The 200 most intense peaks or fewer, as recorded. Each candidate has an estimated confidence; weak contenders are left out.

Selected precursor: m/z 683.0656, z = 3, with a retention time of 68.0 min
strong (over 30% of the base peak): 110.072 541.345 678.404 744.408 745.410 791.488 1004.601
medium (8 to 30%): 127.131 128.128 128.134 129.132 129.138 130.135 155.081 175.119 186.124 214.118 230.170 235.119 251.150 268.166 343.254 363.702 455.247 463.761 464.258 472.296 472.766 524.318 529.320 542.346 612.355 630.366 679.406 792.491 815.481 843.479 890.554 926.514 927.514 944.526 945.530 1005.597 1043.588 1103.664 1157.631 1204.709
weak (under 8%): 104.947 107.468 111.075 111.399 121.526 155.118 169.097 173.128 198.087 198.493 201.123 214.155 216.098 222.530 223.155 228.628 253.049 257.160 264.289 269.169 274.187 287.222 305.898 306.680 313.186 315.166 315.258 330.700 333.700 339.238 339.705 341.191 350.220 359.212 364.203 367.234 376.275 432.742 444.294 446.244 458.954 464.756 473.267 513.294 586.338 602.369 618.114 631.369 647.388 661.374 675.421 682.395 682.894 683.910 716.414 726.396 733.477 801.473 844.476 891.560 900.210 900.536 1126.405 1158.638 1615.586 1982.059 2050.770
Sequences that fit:
* (tmt)-LEGTNVTVNVLHPGIVR, probability 99%
Mods: a TMT 6/10/11-plex tag on the N-terminus
Error: -1.9 ppm
Explained intensity: 82%
Backbone bonds with an ion: 15 of 16
Protein's organism: Oryctolagus cuniculus
Neutral mass: 2046.175 Da
Stretches of unproven order: G14-I15
Fragment annotation: [(110.072, "Imm-H"), (111.075, "Imm-H iso1"), (127.131, "reporter ion"), (128.128, "reporter ion"), (128.134, "reporter ion"), (129.132, "reporter ion"), (129.138, "reporter ion"), (130.135, "reporter ion"), (155.081, "PG internal"), (173.128, "VT-CO internal"), (175.119, "y_1"), (186.124, "NV-CO internal"), (198.087, "TN-H2O internal"), (201.123, "VT internal"), (214.118, "NV internal"), (216.098, "TN internal"), (223.155, "LH-CO internal"), (230.170, "tag ion"), (235.119, "HP internal"), (251.150, "LH internal"), (257.160, "y_2-NH3"), (268.166, "PGI internal"), (269.169, "PGI internal iso1"), (274.187, "y_2"), (313.186, "VNV internal"), (315.166, "TNV internal"), (315.258, "a_1"), (339.705, "y_6^2"), (343.254, "b_1"), (350.220, "VLH internal"), (367.234, "PGIV internal"), (444.294, "y_4"), (464.258, "NVLH internal"), (472.296, "b_2"), (524.318, "y_5-NH3"), (529.320, "b_3"), (541.345, "y_5"), (542.346, "y_5 iso1"), (602.369, "a_4"), (612.355, "b_4-H2O"), (630.366, "b_4"), (631.369, "b_4 iso1"), (661.374, "y_6-NH3"), (678.404, "y_6"), (679.406, "y_6 iso1"), (716.414, "a_5"), (726.396, "b_5-H2O"), (744.408, "b_5"), (745.410, "b_5 iso1"), (791.488, "y_7"), (792.491, "y_7 iso1"), (815.481, "a_6"), (843.479, "b_6"), (844.476, "b_6 iso1"), (890.554, "y_8"), (891.560, "y_8 iso1"), (926.514, "b_7-H2O"), (927.514, "b_7-H2O iso1"), (944.526, "b_7"), (945.530, "b_7 iso1"), (1004.601, "y_9"), (1005.597, "y_9 iso1"), (1043.588, "b_8"), (1103.664, "y_10"), (1157.631, "b_9"), (1158.638, "b_9 iso1"), (1204.709, "y_11")]

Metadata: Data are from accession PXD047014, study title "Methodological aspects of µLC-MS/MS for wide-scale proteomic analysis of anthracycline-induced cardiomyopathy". organism=Oryctolagus cuniculus. Conditions of this sample: strain: New Zealand White; material: left ventricular myocardium; tmt channels: daunorubicin-treated and saline control, 3 animals each. For digestion, trypsin was used. The spectra come from Q Exactive, and fragmentation was by HCD.